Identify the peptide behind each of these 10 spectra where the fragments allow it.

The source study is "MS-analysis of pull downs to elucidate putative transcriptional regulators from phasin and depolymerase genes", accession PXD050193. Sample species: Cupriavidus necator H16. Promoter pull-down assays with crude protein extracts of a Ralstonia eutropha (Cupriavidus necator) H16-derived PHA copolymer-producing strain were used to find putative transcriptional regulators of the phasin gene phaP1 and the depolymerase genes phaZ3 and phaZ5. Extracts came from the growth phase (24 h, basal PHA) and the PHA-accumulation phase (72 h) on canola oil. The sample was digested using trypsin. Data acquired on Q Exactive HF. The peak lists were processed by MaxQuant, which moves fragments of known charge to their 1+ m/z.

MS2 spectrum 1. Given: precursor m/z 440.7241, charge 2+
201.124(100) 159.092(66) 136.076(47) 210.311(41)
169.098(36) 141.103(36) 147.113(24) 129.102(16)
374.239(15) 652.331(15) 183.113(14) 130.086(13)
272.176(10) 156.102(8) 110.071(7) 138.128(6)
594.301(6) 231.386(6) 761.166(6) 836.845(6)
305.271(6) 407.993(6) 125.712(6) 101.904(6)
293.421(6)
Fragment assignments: none made
Top candidate: no confident match

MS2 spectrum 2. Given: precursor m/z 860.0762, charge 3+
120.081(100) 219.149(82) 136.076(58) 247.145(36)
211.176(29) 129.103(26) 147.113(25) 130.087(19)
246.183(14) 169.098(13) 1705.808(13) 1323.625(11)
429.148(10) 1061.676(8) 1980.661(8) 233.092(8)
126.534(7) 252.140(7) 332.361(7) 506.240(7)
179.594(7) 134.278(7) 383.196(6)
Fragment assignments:
imm. F 120.081
y1-H2O 129.103
y1-NH3 130.087
imm. Y 136.076
y1 147.113
int PA 169.098
a2 219.149
y2 246.183
b2 247.145
int PAVD 383.196
b4-H2O 506.240
y16 1705.808
Top candidate: FVYNTTM[+15.9949]PAVDASGDDRYAEIVK
Conf.: tentative

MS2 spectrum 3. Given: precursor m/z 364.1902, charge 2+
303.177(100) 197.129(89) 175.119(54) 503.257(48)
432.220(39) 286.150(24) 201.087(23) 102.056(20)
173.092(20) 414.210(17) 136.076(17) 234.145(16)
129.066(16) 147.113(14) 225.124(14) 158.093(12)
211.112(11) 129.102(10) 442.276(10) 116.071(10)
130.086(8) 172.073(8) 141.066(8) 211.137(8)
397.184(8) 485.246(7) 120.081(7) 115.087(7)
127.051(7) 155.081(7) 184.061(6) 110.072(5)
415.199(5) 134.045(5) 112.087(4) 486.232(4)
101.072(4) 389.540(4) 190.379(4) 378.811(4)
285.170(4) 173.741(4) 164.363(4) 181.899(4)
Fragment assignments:
imm. Q 101.072
imm. E 102.056
imm. R-NH3 112.087
int AG 129.066
y1-NH3 158.093
int AE-CO 173.092
y1 175.119
a2 197.129
int AE 201.087
b2 225.124
y3-NH3 286.150
y3 303.177
y4-H2O 414.210
y4 432.220
y5-H2O 485.246
y5-NH3 486.232
y5 503.257
Top candidate: [-17.0265]-QLAEAGR
Conf.: leaning

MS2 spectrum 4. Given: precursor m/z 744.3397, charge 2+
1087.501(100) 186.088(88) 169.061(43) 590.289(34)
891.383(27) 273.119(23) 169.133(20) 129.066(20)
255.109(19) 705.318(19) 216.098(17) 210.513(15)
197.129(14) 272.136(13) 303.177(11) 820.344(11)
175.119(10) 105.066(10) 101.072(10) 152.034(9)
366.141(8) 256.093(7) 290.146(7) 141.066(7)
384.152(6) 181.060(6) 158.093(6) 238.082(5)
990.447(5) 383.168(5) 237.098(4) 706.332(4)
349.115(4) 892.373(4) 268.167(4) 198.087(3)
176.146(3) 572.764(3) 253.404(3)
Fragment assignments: none made
Top candidate: not identified

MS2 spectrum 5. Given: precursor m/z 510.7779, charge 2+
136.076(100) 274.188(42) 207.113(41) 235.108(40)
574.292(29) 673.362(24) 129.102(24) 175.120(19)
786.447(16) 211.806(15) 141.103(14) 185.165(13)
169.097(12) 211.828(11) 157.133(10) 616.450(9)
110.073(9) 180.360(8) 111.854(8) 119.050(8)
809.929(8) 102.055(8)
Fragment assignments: none made
Top candidate: none found

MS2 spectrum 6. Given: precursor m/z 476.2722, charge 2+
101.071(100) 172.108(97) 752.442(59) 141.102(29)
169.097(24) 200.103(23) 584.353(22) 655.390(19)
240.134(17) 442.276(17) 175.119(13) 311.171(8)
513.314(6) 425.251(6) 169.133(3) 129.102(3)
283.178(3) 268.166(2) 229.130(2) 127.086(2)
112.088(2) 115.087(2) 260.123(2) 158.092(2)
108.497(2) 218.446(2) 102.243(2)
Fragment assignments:
a1 101.071
imm. R-NH3 112.088
int AP-CO 141.102
y1-NH3 158.092
int AP 169.097
a2 172.108
y1 175.119
b2 200.103
y2-NH3 229.130
int APA 240.134
y5 584.353
y6 655.390
y7 752.442
Top candidate: QAPALQPAR
Conf.: leaning

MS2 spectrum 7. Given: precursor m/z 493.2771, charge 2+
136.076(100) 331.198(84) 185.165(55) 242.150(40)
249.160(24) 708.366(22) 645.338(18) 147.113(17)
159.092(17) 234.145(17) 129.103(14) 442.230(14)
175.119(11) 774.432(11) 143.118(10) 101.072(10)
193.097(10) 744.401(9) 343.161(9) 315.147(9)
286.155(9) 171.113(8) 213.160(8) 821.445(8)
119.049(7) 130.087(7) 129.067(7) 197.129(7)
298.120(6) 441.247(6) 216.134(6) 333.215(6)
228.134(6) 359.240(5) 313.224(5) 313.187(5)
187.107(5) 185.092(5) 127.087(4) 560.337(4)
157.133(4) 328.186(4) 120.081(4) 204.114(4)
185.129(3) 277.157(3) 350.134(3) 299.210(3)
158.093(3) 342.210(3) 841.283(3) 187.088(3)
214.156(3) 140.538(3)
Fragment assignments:
a2 101.072
b2 129.067
y1-H2O 129.103
y1-NH3 130.087
y1 147.113
imm. W 159.092
a3 214.156
y2-H2O 216.134
y2 234.145
b3 242.150
y3-H2O 313.187
y3 331.198
y4-H2O 441.247
y4-NH3 442.230
y5 645.338
y6 744.401
Top candidate: AGLVWQPSK
Conf.: fairly confident
Molecular formula: C46H72N12O12
Calculated mass: 984.5393 Da
Matched intensity: 41%
Order not fixed by the main ion series: A1-G2, W5-Q6

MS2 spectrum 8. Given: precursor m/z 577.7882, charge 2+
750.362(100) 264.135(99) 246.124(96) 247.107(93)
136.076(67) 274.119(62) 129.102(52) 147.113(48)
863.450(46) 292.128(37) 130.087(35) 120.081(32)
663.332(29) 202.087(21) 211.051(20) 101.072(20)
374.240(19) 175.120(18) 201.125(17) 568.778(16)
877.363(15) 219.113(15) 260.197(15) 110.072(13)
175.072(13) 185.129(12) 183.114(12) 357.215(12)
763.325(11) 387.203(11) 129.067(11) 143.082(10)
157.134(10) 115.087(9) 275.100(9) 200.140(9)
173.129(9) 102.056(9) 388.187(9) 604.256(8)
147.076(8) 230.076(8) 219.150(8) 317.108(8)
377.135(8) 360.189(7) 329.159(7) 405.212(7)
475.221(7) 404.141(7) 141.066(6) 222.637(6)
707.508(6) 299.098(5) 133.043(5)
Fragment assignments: none made
Top candidate: no reliable match

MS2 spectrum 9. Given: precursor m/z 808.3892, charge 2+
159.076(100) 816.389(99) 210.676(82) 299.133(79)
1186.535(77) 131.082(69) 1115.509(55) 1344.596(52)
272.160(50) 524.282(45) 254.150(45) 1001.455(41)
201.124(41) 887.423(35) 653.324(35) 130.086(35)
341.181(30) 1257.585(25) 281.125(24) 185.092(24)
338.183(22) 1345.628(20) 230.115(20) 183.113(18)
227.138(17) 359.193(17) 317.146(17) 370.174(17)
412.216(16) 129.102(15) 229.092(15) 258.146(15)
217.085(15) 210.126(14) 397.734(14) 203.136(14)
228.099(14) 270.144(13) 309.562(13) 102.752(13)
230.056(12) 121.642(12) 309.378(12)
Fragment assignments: none made
Top candidate: no peptide assigned

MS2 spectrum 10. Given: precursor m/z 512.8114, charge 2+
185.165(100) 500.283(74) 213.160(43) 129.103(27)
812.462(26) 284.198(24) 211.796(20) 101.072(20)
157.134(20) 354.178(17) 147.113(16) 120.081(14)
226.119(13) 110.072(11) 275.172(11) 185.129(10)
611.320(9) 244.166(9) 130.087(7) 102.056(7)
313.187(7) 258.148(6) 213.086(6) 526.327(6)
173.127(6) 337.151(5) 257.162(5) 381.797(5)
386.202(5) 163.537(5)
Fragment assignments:
imm. Q 101.072
y1-H2O 129.103
y1-NH3 130.087
y1 147.113
int IA-CO 157.134
int IA 185.129
a2 185.165
b2 213.160
int QP 226.119
y2-H2O 257.162
y2-NH3 258.148
y2 275.172
b3 284.198
int ALQ 313.187
int QPQ 354.178
y3-NH3 386.202
y4 500.283
y5-NH3 611.320
y7 812.462
Top candidate: VIALQPQQK
Conf.: fairly confident
Molecular formula: C46H81N13O13
Calculated mass: 1023.6077 Da
Matched intensity: 82%
Species: Cupriavidus necator
Order not fixed by the main ion series: V1-I2, L4-Q5, P6-Q7